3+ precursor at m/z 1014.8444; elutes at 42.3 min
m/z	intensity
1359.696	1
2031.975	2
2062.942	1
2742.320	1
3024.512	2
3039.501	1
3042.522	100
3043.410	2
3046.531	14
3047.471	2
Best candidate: NPLVISEVKPGC(+57.02)GC(+57.02)TAPDFTKEPIMPGK (confidence 60%) or none of these (confidence 40%)
Neutral mass: 3041.511 Da
Peak labels: 1359.696 y12 | 2062.942 y19 | 2742.320 b25 | 3042.522 parent

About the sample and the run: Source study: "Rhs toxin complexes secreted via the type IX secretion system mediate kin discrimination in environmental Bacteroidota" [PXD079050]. The sample material stems from Chryseobacterium nematophagum. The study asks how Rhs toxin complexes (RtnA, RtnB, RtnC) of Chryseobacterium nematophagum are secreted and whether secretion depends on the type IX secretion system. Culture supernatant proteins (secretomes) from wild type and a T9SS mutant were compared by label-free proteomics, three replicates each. Recorded for this sample: material: culture supernatant (secreted proteins); time: overnight culture; extract: TCA precipitation. For digestion, trypsin was used. Acquired on timsTOF HT.